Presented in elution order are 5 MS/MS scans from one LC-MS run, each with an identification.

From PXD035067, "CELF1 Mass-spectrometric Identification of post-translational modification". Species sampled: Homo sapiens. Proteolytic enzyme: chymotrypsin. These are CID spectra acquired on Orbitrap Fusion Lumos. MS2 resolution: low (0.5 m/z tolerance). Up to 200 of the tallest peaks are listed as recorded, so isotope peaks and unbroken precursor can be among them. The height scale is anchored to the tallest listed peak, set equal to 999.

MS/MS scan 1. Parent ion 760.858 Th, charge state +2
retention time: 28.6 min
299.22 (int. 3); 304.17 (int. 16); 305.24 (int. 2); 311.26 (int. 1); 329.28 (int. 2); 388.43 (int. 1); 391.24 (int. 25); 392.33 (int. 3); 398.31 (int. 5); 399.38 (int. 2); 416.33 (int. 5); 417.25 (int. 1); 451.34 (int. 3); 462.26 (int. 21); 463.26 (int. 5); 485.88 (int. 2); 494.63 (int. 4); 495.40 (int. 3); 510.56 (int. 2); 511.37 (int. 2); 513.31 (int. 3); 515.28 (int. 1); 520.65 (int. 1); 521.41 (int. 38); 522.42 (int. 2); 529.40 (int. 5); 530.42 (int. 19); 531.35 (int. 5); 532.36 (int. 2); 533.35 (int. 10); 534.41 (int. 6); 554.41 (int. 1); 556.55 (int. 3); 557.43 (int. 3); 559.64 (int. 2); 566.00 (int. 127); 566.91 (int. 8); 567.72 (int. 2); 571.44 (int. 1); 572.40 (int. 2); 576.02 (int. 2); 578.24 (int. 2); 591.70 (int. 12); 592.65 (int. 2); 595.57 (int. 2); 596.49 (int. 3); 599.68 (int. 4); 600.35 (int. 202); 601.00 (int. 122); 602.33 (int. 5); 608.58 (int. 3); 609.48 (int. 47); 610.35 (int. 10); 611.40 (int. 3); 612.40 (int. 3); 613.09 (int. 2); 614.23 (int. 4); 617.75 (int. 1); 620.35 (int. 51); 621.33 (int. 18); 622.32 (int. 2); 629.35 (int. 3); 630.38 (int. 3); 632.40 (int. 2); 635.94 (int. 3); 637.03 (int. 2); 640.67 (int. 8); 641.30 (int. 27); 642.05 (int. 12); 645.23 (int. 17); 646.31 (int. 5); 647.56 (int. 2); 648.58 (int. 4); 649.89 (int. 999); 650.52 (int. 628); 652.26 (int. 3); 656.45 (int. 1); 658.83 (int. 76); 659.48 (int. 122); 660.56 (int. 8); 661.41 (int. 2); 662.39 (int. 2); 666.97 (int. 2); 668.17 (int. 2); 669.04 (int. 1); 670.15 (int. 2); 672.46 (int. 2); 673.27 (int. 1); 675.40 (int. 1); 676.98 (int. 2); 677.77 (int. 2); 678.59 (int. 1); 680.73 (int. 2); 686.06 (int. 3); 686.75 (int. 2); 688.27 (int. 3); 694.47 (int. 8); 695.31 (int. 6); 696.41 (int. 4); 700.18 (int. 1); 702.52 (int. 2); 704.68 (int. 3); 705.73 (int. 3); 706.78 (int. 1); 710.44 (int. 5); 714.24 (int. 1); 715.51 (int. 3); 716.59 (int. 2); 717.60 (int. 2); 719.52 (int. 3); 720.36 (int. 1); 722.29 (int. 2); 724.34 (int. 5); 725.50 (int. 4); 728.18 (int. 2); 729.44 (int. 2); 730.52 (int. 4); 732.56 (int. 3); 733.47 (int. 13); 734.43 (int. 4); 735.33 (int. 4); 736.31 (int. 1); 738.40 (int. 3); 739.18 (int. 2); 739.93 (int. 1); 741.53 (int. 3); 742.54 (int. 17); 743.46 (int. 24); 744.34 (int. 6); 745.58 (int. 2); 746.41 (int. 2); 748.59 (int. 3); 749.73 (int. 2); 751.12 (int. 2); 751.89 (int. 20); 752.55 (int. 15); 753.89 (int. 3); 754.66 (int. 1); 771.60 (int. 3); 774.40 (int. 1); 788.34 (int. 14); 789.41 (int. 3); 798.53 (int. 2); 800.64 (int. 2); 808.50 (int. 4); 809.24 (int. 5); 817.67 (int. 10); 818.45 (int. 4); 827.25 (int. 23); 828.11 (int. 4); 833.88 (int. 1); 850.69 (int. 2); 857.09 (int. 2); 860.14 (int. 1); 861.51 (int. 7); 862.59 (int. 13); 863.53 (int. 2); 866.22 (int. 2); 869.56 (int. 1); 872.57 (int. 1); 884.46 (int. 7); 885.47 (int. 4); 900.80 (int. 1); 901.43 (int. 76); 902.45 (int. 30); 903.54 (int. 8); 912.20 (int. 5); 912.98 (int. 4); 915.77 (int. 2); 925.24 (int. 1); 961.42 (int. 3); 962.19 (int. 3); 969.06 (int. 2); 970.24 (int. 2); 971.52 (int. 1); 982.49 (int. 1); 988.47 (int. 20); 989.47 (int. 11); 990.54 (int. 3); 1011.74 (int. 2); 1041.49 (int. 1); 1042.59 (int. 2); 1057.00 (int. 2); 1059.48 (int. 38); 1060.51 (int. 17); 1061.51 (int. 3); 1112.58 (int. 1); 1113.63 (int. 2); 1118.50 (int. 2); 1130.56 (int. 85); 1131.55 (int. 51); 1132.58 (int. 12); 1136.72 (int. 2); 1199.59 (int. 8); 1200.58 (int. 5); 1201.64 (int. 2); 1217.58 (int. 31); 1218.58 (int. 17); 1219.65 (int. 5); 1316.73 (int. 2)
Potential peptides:
- QQQM(+15.99)QQISAASVW | highly likely, 90%
Modifications: oxidation on M4; Calculated mass: 1519.7089 Da; Matched intensity: 14%
Fragment matches:
* 391.24 = y3
* 392.33 = y3 isotope
* 462.26 = y4
* 463.26 = y4 isotope
* 620.35 = y6
* 621.33 = y6 isotope
* 901.43 = b7
* 902.45 = b7 isotope
* 988.47 = b8
* 989.47 = b8 isotope
* 1059.48 = b9
* 1060.51 = b9 isotope
* 1130.56 = b10
* 1131.55 = b10 isotope
* 1217.58 = b11
* 1218.58 = b11 isotope

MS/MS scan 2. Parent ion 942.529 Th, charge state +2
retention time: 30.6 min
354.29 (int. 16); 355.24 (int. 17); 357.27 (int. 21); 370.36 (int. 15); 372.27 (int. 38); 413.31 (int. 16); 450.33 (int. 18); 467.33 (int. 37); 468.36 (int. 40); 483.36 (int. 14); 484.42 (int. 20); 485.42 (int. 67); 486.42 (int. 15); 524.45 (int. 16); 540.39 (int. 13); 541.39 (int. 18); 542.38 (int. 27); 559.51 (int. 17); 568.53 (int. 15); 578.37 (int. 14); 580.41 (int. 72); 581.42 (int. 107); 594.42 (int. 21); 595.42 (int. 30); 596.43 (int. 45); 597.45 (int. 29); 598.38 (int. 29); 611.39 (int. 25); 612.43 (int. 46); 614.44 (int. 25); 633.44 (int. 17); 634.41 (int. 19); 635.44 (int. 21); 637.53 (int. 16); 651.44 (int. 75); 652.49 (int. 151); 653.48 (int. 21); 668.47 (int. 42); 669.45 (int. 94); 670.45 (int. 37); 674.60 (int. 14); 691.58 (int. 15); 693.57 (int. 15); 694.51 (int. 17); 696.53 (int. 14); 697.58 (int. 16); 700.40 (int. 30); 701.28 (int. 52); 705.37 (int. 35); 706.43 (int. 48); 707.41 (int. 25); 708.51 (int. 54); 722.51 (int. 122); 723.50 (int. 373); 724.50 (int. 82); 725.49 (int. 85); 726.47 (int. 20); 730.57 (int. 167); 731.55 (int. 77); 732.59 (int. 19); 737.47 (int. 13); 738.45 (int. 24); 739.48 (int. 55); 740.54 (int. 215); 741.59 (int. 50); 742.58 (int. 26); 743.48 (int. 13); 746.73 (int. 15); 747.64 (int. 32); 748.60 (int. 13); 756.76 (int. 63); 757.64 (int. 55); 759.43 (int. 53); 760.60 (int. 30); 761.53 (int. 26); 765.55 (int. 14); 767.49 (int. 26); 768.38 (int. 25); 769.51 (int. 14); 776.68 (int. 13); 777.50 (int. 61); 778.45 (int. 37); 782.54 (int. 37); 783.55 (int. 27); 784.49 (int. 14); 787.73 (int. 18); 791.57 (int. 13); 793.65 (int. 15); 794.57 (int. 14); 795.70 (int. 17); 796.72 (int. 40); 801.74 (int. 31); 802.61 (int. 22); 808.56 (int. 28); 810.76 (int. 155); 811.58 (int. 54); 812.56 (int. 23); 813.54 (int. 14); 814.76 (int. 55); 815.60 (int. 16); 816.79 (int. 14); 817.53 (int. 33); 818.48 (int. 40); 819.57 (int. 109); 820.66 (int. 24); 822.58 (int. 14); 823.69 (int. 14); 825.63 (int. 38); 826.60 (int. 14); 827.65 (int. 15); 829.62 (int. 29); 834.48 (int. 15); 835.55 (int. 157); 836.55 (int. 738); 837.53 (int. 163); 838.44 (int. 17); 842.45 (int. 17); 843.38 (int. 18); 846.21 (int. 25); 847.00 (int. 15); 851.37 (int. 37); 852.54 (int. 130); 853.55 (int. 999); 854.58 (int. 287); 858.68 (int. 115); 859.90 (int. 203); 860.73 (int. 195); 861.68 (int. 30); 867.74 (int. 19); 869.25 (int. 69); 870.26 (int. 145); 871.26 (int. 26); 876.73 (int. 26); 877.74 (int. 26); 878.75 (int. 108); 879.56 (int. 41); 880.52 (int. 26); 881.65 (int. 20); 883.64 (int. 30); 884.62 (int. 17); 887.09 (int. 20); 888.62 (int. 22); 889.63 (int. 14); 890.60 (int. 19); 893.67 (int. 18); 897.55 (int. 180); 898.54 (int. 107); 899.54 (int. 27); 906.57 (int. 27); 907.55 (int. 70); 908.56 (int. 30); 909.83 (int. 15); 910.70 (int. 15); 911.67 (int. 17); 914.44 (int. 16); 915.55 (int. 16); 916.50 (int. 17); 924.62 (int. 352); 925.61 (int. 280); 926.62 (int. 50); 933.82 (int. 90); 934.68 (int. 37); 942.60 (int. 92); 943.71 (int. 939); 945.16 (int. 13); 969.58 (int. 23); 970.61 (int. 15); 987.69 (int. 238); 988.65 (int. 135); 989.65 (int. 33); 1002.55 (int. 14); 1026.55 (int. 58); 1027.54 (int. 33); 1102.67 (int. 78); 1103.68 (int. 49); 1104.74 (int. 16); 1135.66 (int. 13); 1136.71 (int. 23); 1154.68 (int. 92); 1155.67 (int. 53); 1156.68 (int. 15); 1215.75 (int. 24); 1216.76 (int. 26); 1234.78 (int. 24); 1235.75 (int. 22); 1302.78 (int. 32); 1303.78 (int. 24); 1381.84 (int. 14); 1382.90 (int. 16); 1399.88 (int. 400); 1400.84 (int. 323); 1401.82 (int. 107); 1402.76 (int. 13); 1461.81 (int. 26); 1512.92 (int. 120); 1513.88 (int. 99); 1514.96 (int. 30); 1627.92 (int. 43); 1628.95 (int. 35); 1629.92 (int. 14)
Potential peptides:
- KQDLPSLDEKPRIVVF | almost certain, 99%
Modifications: none; Calculated mass: 1883.0516 Da; Matched intensity: 25%
Fragment matches:
* 372.27 = b3
* 467.33 = b4-H2O
* 468.36 = b4-NH3
* 651.44 = b6-H2O
* 669.45 = b6
* 670.45 = b6 isotope
* 730.57 = y6
* 731.55 = y6 isotope
* 782.54 = b7
* 810.76 = b14^2+
* 858.68 = y7
* 878.75 = y15^2+
* 897.55 = b8
* 898.54 = b8 isotope
* 933.82 = precursor-H2O^2+
* 987.69 = y8
* 988.65 = y8 isotope
* 1026.55 = b9
* 1027.54 = b9 isotope
* 1102.67 = y9
* 1103.68 = y9 isotope
* 1136.71 = b10-H2O
* 1154.68 = b10
* 1155.67 = b10 isotope
* 1215.75 = y10
* 1234.78 = b11-NH3
* 1235.75 = b11-NH3 isotope
* 1302.78 = y11
* 1303.78 = y11 isotope
* 1399.88 = y12
* 1400.84 = y12 isotope
* 1512.92 = y13
* 1513.88 = y13 isotope
* 1627.92 = y14
* 1628.95 = y14 isotope

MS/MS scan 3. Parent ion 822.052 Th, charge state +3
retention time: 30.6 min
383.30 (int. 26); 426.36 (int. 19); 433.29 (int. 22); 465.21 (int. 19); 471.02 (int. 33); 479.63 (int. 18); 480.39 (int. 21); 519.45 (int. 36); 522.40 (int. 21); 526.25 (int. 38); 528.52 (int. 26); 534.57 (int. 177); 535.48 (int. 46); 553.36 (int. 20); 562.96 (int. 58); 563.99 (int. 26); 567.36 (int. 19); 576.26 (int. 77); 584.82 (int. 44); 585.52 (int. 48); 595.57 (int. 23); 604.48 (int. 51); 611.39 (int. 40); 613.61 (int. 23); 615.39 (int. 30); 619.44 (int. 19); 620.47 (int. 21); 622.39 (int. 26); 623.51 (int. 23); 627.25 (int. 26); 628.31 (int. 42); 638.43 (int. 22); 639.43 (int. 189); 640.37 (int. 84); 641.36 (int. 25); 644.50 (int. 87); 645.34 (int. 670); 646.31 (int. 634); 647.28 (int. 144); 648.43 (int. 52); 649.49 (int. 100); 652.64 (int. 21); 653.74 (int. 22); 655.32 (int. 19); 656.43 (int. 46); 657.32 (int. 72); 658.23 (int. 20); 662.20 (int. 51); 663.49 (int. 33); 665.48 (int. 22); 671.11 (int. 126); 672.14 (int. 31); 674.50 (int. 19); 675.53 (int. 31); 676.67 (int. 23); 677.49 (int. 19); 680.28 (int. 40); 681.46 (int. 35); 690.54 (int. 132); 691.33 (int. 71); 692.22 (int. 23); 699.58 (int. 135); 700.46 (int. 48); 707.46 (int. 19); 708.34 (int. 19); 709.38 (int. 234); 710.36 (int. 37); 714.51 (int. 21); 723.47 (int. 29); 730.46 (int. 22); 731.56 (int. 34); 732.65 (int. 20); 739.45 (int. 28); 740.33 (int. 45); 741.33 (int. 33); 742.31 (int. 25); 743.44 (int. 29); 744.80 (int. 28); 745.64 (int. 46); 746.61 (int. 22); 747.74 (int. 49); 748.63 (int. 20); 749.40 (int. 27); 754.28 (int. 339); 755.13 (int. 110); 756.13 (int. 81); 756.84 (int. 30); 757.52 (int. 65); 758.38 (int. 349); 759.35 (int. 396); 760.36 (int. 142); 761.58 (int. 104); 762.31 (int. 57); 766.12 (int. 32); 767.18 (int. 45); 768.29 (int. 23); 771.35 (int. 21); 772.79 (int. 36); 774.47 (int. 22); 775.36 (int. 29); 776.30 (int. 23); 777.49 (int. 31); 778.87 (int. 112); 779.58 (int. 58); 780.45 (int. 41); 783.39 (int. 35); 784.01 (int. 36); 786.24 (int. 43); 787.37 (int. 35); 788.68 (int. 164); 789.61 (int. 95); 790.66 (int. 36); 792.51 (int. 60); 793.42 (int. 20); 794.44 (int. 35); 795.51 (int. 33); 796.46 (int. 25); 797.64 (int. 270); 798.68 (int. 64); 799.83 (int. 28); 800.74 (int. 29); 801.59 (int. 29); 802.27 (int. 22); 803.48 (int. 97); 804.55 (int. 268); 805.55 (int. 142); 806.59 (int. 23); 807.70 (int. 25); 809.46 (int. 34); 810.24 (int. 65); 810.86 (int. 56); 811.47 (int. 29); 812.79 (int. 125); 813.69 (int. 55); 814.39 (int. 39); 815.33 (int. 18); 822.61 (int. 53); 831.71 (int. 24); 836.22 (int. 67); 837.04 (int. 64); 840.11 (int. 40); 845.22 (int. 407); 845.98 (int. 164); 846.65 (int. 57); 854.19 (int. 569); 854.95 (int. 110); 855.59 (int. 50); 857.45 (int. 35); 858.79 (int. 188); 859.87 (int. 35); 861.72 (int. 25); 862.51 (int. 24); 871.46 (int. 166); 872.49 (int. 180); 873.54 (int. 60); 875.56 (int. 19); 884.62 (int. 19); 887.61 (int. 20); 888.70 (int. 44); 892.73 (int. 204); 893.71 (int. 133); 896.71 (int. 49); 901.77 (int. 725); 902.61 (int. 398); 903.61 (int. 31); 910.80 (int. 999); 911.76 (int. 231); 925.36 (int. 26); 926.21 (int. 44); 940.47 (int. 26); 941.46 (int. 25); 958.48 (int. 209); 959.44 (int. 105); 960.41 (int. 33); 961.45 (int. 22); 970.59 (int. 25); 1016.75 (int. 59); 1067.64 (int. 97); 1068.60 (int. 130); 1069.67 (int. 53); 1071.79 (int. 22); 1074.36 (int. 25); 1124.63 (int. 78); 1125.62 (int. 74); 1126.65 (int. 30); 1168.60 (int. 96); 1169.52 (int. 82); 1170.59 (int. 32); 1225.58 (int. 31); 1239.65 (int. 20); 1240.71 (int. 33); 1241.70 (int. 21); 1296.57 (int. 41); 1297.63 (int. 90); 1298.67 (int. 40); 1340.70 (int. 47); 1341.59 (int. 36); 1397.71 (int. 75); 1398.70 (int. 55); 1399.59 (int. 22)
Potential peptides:
- ADHYQQNTPIGDGPVLLPDNHY | almost certain, 99%
Modifications: none; Calculated mass: 2463.1455 Da; Matched intensity: 41%
Fragment matches:
* 433.29 = y3
* 534.57 = y9^2+
* 615.39 = b5
* 645.34 = y5
* 671.11 = b12^2+
* 690.54 = b13-H2O^2+
* 699.58 = b13^2+
* 743.44 = b6
* 754.28 = y14^2+
* 758.38 = y6
* 788.68 = b15-H2O^2+
* 797.64 = b15^2+
* 804.55 = y15^2+
* 845.22 = b16-H2O^2+
* 854.19 = b16^2+
* 857.45 = b7
* 871.46 = y7
* 901.77 = b17-H2O^2+
* 910.80 = b17^2+
* 958.48 = b8
* 959.44 = b8 isotope
* 970.59 = y8
* 1067.64 = y9
* 1124.63 = y10
* 1168.60 = b10
* 1169.52 = b10 isotope
* 1225.58 = b11
* 1239.65 = y11
* 1296.57 = y12
* 1340.70 = b12
* 1341.59 = b12 isotope
* 1397.71 = b13
* 1398.70 = b13 isotope

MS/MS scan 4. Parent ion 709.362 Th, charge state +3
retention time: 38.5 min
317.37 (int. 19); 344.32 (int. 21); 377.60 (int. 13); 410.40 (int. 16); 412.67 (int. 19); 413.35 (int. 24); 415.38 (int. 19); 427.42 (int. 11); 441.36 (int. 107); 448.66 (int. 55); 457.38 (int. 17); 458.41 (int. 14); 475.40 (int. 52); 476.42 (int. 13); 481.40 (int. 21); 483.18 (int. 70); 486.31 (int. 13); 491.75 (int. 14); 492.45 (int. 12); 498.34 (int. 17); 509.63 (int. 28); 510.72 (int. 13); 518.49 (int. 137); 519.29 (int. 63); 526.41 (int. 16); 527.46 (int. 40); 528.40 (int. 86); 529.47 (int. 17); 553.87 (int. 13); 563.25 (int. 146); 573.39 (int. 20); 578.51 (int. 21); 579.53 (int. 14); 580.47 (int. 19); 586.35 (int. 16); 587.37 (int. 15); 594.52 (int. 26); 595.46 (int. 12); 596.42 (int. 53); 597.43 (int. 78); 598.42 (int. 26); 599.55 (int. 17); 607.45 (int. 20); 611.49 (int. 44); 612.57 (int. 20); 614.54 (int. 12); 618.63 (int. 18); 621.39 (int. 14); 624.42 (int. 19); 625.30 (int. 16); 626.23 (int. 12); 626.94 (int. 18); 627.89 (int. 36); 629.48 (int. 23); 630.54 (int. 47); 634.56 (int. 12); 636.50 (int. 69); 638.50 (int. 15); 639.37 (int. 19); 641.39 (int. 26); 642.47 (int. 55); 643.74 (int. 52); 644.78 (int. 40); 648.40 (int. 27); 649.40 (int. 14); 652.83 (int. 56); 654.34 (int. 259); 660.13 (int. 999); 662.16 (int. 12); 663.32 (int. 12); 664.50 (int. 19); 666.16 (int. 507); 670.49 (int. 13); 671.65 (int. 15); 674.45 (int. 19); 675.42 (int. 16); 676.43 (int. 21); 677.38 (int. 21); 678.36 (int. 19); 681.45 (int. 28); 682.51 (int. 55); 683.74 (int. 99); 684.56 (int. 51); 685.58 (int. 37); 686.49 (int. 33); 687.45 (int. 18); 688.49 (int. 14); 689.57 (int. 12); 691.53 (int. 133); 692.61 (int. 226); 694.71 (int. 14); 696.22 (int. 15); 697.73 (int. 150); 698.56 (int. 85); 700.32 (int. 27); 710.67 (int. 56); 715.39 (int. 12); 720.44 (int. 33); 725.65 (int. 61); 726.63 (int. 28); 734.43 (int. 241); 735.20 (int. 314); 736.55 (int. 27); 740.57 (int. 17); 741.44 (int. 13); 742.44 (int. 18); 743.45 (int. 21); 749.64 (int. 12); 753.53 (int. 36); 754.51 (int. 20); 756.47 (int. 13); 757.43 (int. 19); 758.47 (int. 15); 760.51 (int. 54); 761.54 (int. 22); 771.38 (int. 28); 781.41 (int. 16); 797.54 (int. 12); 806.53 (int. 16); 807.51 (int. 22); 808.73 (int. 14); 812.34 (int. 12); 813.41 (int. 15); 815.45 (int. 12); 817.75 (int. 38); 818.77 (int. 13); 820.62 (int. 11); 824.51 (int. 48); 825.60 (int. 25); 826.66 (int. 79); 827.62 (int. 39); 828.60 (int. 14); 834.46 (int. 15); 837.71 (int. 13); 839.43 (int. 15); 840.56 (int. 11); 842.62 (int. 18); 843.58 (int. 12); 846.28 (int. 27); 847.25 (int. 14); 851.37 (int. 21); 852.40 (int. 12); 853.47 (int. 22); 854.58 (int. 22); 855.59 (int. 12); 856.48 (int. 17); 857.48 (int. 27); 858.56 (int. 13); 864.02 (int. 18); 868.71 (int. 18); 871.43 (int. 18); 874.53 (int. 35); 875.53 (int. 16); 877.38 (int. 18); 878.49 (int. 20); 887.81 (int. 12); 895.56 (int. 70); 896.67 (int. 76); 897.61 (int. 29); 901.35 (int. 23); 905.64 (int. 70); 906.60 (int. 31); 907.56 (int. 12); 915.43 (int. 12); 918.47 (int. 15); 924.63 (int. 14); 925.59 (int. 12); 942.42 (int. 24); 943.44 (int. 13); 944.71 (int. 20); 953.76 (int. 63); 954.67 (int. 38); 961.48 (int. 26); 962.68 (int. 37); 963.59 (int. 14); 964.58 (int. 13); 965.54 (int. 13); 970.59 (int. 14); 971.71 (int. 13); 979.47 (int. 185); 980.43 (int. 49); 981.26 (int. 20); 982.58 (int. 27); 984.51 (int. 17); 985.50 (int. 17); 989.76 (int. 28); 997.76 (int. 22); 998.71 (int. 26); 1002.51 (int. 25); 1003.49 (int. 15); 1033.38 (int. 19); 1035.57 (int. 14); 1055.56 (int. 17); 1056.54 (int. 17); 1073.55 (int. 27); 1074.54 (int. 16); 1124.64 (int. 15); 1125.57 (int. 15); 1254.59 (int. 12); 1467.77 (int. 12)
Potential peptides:
- QNLAALAAAASAAQNTPSGTNAL | highly likely, 90%
Modifications: none; Calculated mass: 2125.0764 Da; Matched intensity: 20%
Fragment matches:
* 475.40 = y5
* 476.42 = y5 isotope
* 518.49 = b12-H2O^2+
* 528.40 = y11-H2O^2+
* 563.25 = b13^2+
* 611.49 = b6
* 612.57 = b6 isotope
* 654.34 = a7
* 682.51 = b7
* 683.74 = b15^2+
* 734.43 = b16^2+
* 753.53 = b8
* 754.51 = b8 isotope
* 760.51 = y8
* 761.54 = y8 isotope
* 824.51 = b9
* 825.60 = b9 isotope
* 874.53 = y9
* 875.53 = y9 isotope
* 878.49 = b10-NH3
* 895.56 = b10
* 982.58 = b11
* 1002.51 = y10
* 1003.49 = y10 isotope
* 1073.55 = y11
* 1074.54 = y11 isotope

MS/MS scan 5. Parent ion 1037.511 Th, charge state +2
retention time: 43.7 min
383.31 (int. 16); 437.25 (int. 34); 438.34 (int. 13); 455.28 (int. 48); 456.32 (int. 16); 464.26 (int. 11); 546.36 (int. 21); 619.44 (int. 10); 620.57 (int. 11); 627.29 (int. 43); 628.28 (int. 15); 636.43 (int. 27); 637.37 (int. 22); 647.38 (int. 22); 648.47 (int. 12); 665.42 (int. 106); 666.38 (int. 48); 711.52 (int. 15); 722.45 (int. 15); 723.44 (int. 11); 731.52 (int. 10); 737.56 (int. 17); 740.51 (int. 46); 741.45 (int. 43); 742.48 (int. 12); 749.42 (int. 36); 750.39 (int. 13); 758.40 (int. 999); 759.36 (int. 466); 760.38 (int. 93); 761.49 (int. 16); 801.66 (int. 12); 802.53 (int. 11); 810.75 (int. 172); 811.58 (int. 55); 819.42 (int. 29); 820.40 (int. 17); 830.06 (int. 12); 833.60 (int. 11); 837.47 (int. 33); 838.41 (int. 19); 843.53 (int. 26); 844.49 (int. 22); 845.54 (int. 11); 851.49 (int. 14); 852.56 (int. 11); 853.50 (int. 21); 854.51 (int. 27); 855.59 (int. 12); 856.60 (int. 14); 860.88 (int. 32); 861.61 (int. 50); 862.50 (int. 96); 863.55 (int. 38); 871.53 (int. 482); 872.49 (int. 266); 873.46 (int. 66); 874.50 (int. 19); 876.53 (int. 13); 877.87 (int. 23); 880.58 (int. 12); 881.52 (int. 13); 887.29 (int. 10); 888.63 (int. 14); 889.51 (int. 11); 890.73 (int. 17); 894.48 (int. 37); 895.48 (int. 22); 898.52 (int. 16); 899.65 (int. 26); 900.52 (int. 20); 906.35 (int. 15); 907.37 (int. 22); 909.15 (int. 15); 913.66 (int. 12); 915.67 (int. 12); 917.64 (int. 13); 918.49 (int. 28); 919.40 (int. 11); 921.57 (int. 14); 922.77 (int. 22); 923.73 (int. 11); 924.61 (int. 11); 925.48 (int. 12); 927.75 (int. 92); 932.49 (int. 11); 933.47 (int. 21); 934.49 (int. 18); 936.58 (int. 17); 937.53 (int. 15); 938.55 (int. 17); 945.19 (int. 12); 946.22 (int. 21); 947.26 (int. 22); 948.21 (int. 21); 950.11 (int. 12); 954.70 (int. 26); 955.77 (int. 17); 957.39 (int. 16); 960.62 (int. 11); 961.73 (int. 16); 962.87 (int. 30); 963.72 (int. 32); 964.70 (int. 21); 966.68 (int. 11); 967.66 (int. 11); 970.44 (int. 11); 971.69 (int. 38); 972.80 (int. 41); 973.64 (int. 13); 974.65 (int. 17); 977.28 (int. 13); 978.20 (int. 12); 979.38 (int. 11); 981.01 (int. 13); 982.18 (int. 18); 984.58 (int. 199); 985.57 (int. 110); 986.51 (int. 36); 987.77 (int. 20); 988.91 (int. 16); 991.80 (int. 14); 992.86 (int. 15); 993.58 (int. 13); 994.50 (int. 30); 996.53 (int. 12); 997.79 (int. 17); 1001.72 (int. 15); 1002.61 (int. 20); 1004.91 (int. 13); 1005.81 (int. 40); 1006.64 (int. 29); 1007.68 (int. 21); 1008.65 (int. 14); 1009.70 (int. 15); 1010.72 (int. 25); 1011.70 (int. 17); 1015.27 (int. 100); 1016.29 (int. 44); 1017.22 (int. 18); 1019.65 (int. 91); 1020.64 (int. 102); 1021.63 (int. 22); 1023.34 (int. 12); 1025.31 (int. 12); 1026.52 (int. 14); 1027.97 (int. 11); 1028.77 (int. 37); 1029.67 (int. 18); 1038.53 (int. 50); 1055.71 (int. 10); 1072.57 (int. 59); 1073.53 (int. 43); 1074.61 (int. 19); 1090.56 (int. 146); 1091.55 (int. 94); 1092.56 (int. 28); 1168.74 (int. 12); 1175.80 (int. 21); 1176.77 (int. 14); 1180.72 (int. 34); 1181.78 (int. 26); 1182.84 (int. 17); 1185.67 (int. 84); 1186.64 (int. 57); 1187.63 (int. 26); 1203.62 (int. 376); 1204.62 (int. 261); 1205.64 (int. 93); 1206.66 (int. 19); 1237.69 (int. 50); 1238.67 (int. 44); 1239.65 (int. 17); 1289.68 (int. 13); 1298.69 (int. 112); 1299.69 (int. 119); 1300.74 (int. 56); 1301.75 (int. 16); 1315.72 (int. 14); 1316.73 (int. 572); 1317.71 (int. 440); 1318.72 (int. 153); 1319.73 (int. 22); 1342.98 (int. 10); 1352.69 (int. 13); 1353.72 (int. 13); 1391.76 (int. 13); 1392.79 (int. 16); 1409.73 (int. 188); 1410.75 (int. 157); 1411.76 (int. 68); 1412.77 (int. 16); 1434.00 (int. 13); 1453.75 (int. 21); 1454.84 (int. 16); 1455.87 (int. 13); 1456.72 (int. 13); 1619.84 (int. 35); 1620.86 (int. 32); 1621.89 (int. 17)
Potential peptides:
- (-17.03)-QQNTPIGDGPVLLPDNHYL | almost certain, 99%
Modifications: cyclisation to pyroglutamate on the N-terminus; Calculated mass: 2073.0167 Da; Matched intensity: 62%
Fragment matches:
* 437.25 = b4-H2O
* 438.34 = b4-H2O isotope
* 455.28 = b4
* 456.32 = b4 isotope
* 546.36 = y4
* 647.38 = b6-H2O
* 648.47 = b6-H2O isotope
* 665.42 = b6
* 666.38 = b6 isotope
* 758.40 = y6
* 759.36 = y6 isotope
* 810.75 = y15^2+
* 819.42 = b8-H2O
* 837.47 = b8
* 838.41 = b8 isotope
* 853.50 = y7-H2O
* 854.51 = y7-NH3
* 855.59 = y7-NH3 isotope
* 871.53 = y7
* 872.49 = y7 isotope
* 894.48 = b9
* 895.48 = b9 isotope
* 984.58 = y8
* 985.57 = y8 isotope
* 1072.57 = b11-H2O
* 1090.56 = b11
* 1091.55 = b11 isotope
* 1180.72 = y10
* 1181.78 = y10 isotope
* 1185.67 = b12-H2O
* 1203.62 = b12
* 1204.62 = b12 isotope
* 1237.69 = y11
* 1238.67 = y11 isotope
* 1298.69 = b13-H2O
* 1299.69 = b13-NH3
* 1300.74 = b13-NH3 isotope
* 1316.73 = b13
* 1317.71 = b13 isotope
* 1409.73 = y13
* 1410.75 = y13 isotope
* 1619.84 = y15
* 1620.86 = y15 isotope